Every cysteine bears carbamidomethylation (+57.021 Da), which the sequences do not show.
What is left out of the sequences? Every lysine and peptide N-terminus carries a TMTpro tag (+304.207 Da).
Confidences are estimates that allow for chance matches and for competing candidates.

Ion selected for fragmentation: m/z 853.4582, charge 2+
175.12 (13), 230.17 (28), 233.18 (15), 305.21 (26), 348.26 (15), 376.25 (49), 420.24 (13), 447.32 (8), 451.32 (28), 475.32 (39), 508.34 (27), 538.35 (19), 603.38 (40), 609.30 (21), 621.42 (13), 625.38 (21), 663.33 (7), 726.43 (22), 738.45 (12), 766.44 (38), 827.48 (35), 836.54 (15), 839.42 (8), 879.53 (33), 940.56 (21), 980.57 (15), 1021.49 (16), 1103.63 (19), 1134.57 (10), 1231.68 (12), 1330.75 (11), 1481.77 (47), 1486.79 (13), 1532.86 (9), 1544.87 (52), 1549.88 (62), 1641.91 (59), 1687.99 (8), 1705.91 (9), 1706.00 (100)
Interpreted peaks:
y1	451.32
y2	508.34
y3	621.42
b1	420.24
b3	663.33
y5-NH3	879.53
b6-CH4SO	1021.49
b7-CH4SO	1134.57
p	1705.91
intact tag	305.21
Candidate sequences:
1. DENM[+15.9949]FQIGK [90%]
PTMs: oxidation on M4
Chemical formula: C62[13C]14H122N14[15N]4O23S
Precursor error: +1.0 ppm
Explained intensity: 18%
Cleavages seen: 5 of 8
Protein: Activated RNA polymerase II transcriptional coactivator p15 (SUB1, A0A9F2Q450)
Neutral mass: 1704.902 Da

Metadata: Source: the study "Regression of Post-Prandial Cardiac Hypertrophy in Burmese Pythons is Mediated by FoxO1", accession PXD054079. Biological source: Python bivittatus. The study asks how post-prandial cardiac hypertrophy in Burmese pythons regresses during fasting after a meal. Python ventricular tissue from several feeding timepoints (2 pythons per timepoint, 2 preparations per ventricle) was profiled by TMT-based proteomics alongside transcriptomics, and FoxO1 function was tested in cultured cardiomyocytes treated with post-fed python plasma. Recorded for this sample: material: heart ventricle tissue; mixed: pooled feeding timepoints (TMT multiplex). The digesting enzyme was trypsin. Instrument = Q Exactive HF-X. Where isotope peaks gave a fragment's charge, it was converted to its singly charged m/z.